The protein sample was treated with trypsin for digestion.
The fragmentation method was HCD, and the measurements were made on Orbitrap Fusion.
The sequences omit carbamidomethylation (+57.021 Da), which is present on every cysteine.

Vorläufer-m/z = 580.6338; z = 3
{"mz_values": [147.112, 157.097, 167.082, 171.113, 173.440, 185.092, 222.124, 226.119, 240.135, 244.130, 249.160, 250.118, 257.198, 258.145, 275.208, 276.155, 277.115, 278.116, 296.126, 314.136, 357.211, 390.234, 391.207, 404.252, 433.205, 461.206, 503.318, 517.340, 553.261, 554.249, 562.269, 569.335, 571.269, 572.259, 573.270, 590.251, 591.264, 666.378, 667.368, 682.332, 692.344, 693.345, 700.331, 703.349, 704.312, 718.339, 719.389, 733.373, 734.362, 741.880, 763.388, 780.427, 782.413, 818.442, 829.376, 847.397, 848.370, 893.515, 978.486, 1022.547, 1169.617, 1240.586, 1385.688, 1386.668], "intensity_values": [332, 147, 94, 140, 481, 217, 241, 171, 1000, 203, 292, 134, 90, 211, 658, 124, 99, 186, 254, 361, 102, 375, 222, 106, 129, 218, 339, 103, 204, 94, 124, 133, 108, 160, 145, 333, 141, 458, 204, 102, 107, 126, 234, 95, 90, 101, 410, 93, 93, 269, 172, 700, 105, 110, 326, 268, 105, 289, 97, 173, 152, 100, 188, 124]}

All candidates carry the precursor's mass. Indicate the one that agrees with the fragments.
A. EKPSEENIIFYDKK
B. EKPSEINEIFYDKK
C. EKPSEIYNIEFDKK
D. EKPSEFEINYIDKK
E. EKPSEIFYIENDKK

Answer: D, EKPSEFEINYIDKK.

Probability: 99%
Ions assigned: 147.112 = y1, 157.097 = int. PS-CO, 167.082 = int. PS-H2O, 185.092 = int. PS, 240.135 = b2-H2O, 244.130 = int. DK, 250.118 = int. NY-CO, 257.198 = y2-H2O, 258.145 = b2, 275.208 = y2, 278.116 = int. NY, 296.126 = int. PSE-H2O, 314.136 = int. PSE, 357.211 = int. IDK, 390.234 = y3, 461.206 = int. PSEF, 503.318 = y4, 553.261 = b5-H2O, 554.249 = b5-NH3, 571.269 = b5, 666.378 = y5, 693.345 = y11^2+, 700.331 = b6-H2O, 718.339 = b6, 733.373 = y12-NH3^2+, 741.880 = y12^2+, 763.388 = y6-NH3, 780.427 = y6, 829.376 = b7-H2O, 847.397 = b7, 893.515 = y7, 1022.547 = y8, 1169.617 = y9, 1385.688 = y11